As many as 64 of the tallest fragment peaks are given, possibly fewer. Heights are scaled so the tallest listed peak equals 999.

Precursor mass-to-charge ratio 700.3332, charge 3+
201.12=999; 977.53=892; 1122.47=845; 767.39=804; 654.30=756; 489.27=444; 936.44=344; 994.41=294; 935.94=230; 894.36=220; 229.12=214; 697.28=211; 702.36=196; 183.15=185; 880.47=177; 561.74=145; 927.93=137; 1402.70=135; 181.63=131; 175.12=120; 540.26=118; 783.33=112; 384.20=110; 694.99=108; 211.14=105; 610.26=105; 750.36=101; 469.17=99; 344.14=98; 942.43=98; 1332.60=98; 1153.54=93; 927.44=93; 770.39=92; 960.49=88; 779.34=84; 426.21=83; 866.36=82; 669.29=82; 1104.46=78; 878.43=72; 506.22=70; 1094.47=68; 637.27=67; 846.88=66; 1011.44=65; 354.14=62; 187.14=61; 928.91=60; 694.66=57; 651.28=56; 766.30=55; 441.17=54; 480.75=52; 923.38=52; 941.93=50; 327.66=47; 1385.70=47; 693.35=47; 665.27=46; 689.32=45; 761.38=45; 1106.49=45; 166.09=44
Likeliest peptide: DIDSEHPEAQPLLNNNHR [near certain, 99%]
PTMs: none; Backbone bonds with an ion: 11 of 17; Measured neutral mass: 2097.978 Da; Cleavage: one end was not made by the enzyme; Stretches of unproven order: D1-I2, S4-E5, P7-A9, N15-H17
Peaks accounted for:
175.12  y_1
183.15  internal PL-CO
201.12  a_2
211.14  internal PL
229.12  b_2
327.66  y_5 2+
344.14  b_3
354.14  internal SEH
384.20  y_6 2+
469.17  internal DSEH
480.75  y_8-NH3 2+
489.27  y_8 2+
540.26  y_4
561.74  b_10 2+
610.26  b_11 2+
654.30  y_5
693.35  y_12-NH3 2+
694.66  p-NH3 3+
694.99  p-NH3 3+ isotope
697.28  b_6
750.36  y_6-NH3
761.38  y_13-H2O 2+
767.39  y_6
770.39  y_13 2+
878.43  y_15 2+
880.47  y_7
935.94  y_16 2+
936.44  y_16 2+ isotope
960.49  y_8-NH3
977.53  y_8
994.41  b_9
1094.47  a_10
1104.46  b_10-H2O
1122.47  b_10
1332.60  b_12
1385.70  y_12-NH3
1402.70  y_12

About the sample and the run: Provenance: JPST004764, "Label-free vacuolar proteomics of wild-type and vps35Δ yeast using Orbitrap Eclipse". The analysed material came from Saccharomyces cerevisiae. The proteins were cleaved with trypsin. Setup: Orbitrap Eclipse, HCD.